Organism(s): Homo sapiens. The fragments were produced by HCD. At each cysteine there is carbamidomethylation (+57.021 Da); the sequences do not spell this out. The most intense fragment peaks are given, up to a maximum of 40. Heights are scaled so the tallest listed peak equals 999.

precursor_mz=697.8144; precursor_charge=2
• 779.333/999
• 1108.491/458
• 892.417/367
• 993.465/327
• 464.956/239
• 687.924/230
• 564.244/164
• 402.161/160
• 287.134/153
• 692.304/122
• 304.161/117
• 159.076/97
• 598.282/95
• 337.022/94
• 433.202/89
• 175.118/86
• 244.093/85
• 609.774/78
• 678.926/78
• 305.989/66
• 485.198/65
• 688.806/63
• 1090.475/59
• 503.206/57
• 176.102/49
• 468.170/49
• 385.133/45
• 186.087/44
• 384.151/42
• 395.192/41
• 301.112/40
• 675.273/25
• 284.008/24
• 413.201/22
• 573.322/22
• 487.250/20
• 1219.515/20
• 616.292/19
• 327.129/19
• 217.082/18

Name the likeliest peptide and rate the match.
TGQDTISQMEER (confidence 0.99)

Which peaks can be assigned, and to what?
159.076 -> b(2), 175.118 -> y(1), 186.087 -> int(GQ), 217.082 -> int(DT), 244.093 -> int(QD), 287.134 -> b(3), 301.112 -> int(GQD), 304.161 -> y(2), 384.151 -> b(4)-18, 385.133 -> b(4)-17, 402.161 -> b(4), 433.202 -> y(3), 485.198 -> b(5)-18, 503.206 -> b(5), 564.244 -> y(4), 598.282 -> b(6)-18, 609.774 -> y(10)-18^2, 616.292 -> b(6), 675.273 -> y(5)-17, 688.806 -> prec-18^2, 692.304 -> y(5), 779.333 -> y(6), 892.417 -> y(7), 993.465 -> y(8), 1090.475 -> y(9)-18, 1108.491 -> y(9), 1219.515 -> y(10)-17

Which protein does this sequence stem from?
C-type lectin domain family 1 member A (CLEC1A, Q8NC01), residues 81 to 92.